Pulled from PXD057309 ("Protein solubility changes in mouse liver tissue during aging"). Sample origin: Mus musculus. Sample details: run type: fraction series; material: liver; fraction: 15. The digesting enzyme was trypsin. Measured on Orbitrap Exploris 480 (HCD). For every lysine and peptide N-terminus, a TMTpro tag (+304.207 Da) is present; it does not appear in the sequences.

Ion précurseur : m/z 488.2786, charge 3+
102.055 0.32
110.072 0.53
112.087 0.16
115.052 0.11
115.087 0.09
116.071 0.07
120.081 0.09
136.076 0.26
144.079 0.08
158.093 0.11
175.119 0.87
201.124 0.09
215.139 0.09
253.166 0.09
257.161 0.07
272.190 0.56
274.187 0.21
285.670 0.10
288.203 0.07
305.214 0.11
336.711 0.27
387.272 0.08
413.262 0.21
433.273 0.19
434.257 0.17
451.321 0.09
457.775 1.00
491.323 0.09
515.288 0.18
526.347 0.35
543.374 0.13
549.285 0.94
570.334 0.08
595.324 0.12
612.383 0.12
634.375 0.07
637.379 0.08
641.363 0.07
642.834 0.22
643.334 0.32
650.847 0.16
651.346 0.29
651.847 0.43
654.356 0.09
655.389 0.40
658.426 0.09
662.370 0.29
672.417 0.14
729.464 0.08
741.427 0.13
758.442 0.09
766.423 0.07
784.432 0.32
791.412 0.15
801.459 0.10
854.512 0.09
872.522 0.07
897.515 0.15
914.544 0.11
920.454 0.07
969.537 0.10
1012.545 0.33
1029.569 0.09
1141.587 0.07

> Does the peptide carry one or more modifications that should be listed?
The answer is no.

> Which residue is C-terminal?
Residue: arginine (R).

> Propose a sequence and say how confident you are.
EDLEELRVR
Conf.: 0.99

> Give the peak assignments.
457.775 y7^2 | 549.285 b2 | 175.119 y1 | 272.190 y4^2 | 655.389 y5-NH3 | 526.347 y4-NH3 | 1012.545 y8-NH3 | 102.055 imm(E) | 784.432 y6-NH3 | 662.370 b3 | 336.711 y5^2 | 413.262 y3-NH3 | 274.187 y2 | 515.288 y8^2 | 434.257 b1 | 112.087 imm(R-NH3) | 791.412 b4 | 897.515 y7-NH3 | 672.417 y5 | 543.374 y4 | 595.324 b7^2 | 305.214 whole tag | 158.093 y1-NH3 | 914.544 y7 | 801.459 y6 | 1029.569 y8 | 920.454 b5 | 257.161 y2-NH3 | 634.375 a3